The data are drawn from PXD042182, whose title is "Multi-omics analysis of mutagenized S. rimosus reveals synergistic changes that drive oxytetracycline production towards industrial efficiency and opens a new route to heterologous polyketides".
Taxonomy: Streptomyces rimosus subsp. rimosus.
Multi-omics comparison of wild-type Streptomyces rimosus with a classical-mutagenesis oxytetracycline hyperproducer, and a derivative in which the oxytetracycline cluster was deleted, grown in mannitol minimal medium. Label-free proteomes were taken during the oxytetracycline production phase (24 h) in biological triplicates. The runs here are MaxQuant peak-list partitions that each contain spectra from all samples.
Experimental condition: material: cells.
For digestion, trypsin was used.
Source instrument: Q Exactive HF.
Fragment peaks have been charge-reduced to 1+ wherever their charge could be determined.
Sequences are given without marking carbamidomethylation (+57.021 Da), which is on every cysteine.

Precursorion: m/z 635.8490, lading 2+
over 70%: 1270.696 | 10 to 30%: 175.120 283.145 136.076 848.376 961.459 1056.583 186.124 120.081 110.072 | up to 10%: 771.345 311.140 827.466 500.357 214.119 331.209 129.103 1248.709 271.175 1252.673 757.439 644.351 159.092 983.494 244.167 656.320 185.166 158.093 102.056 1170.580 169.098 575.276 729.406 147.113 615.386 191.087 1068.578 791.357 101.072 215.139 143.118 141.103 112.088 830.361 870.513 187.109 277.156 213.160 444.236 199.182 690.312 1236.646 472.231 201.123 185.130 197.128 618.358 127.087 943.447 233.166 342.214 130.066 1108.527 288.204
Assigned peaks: y1 +R = 175.120, y2 +L = 288.204, y4 +VL = 500.357, y5 +D = 615.386, y7 +PD = 827.466, b3 +WTR = 444.236, b5 +PD = 656.320, b6 +D = 771.345, b8 +VL = 983.494, y1-NH3 = 158.093, y2-NH3 = 271.175, p = 1270.696, immonium R-NH3 = 112.088, immonium W = 159.092
Peptide: WTRPDDVLLR, confident, 99%
Chemical formula: C57H91N17O16; Monoisotopic mass: 1269.6830 Da; Precursor mass error: +0.4 ppm; Explained intensity: 41%; Cleavages seen: 5 of 9; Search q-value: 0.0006; Species: Streptomyces rimosus; Precursor neutral mass: 1269.683 Da; Order not shown by the fragments: W1-R3, P4-D5, V7-L8